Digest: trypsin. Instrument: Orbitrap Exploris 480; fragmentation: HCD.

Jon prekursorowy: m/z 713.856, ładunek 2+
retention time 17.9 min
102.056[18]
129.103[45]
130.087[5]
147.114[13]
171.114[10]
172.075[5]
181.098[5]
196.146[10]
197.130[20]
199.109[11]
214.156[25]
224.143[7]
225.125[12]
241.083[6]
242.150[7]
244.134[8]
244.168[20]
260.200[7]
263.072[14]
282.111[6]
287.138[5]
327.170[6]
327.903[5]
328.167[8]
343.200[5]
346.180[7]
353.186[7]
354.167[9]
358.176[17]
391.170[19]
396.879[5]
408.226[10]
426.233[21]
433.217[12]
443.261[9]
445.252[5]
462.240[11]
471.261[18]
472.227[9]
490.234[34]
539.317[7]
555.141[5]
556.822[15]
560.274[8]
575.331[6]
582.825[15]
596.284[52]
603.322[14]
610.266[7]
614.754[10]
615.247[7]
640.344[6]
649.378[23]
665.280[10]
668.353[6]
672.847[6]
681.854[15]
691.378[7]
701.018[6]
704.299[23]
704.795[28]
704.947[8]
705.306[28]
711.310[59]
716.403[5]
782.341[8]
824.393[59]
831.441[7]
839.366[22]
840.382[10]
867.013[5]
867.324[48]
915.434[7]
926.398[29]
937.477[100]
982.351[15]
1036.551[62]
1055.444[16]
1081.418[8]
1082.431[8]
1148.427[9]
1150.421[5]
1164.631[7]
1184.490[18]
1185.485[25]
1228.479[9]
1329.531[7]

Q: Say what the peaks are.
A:
* 433.217 = y5
* 596.284 = y6 +Y
* 711.310 = y7 +D
* 824.393 = y8 +L
* 937.477 = y9 +L
* 1036.551 = y10 +V
* 1164.631 = y11 +K
* 582.825 = y11 2+
* 640.344 = y12 2+ +D
* 263.072 = b2 +M[+15.9949]D
* 391.170 = b3 +K
* 490.234 = b4 +V
* 603.322 = b5 +L
* 716.403 = b6 +L
* 831.441 = b7 +D
* 327.170 = b3-CH4SO
* 472.227 = b4-H2O
* 462.240 = a4
* 681.854 = precursor-CH4SO 2+
* 343.200 = int DKV

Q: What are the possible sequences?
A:
1. M[+15.9949]DKVLLDYGSGGR [99%]

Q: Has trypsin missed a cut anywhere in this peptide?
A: The missed-cleavage count is 1, with no cut after K3.